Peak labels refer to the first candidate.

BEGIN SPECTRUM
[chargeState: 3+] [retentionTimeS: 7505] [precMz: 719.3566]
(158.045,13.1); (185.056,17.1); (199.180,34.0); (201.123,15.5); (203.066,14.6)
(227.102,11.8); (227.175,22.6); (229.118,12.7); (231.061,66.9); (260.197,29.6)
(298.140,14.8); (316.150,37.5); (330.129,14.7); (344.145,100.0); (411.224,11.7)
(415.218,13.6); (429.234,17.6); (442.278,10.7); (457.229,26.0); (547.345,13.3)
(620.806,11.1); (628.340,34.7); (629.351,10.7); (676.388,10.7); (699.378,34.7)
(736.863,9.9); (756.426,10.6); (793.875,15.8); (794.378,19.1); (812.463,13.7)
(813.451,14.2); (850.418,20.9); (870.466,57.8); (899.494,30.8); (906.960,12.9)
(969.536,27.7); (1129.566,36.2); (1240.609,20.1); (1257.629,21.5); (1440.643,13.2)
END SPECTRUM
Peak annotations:
ion	m/z
y2	260.197
y5	547.345
y6	676.388
y7	813.451
y8	870.466
y9	969.536
y10	1129.566
y11	1257.629
y14++	793.875
y15++	850.418
y16++	906.960
b2	231.061
b3	344.145
b4	457.229
y11-NH3	1240.609
y11-NH3++	620.806
a2	203.066
a3	316.150
a4	429.234
internal-IL-CO	199.180
internal-SI	201.123
internal-IL	227.175
internal-DI	229.118
internal-DDV	330.129
y14++ isotope	794.378
Sequence: N(deam)DILLDDVQC(cam)VGHESSILK (prob. 0.95)
Mods: deamidation on N1 and carbamidomethylation on C10; Monoisotopic mass: 2155.0467 Da; Error: +0.6 ppm; Intensity explained: 73%; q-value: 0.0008

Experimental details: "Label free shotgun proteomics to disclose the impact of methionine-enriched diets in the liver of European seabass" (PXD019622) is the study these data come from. Sample origin: Dicentrarchus labrax. Recorded for this sample: material: liver; time: 85 days of feeding. enzyme=trypsin. Mass spectrometer used: Q Exactive.